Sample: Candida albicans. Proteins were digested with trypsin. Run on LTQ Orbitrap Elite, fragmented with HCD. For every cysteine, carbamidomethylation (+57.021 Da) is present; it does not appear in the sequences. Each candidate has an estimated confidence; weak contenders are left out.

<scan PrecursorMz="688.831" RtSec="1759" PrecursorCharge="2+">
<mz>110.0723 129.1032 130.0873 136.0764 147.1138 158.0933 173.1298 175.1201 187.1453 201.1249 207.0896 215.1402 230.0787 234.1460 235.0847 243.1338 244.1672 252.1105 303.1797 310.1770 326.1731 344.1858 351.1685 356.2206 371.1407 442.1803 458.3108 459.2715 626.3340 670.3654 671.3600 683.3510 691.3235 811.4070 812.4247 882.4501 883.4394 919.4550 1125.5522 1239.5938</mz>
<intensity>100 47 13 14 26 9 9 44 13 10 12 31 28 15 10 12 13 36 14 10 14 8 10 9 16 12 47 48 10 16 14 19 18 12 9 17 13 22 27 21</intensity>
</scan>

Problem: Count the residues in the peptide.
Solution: Length: 12 residues.

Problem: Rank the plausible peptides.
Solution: HNGWAQGPPEQR
Match confidence: 99%

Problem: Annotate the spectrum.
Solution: Imm-H 110.0723; y1 175.1201; b2 252.1105; y10 1125.5522; y11 1239.5938; y6 683.3510; y8 882.4501; y2 303.1797; y7 811.4070; b2-NH3 235.0847; y5 626.3340; y1-NH3 158.0933

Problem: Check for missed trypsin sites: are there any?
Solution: There are none.

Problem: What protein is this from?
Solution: Aldehyde dehydrogenase (NAD(P)(+)) (ALD5, A0A1D8PGT5), residues 75 to 86.